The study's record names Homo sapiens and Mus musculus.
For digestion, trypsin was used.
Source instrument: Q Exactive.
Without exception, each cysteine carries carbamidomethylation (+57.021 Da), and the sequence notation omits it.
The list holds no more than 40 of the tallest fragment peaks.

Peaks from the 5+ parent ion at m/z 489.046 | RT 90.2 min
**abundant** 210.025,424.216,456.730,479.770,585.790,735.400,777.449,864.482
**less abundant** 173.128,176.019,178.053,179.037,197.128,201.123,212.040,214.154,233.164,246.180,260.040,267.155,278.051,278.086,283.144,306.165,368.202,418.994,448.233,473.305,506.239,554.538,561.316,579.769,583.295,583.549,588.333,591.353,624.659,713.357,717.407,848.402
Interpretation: GRRPEHGGPPELFYDETEARK
Estimated probability: 90%
Mods: none
Theoretical neutral mass: 2440.1884 Da
Intensity explained: 18%
Bond coverage: 5 of 20
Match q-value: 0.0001
Protein match: 18S rRNA (guanine-N(7))-methyltransferase (BUD23, O43709)
Organism: Homo sapiens
Matched peaks:
- y7, 848.40
- y8(2+), 506.24
- y9(2+), 579.77
- b8(2+), 424.22
- b8(3+), 283.14
- b11(2+), 585.79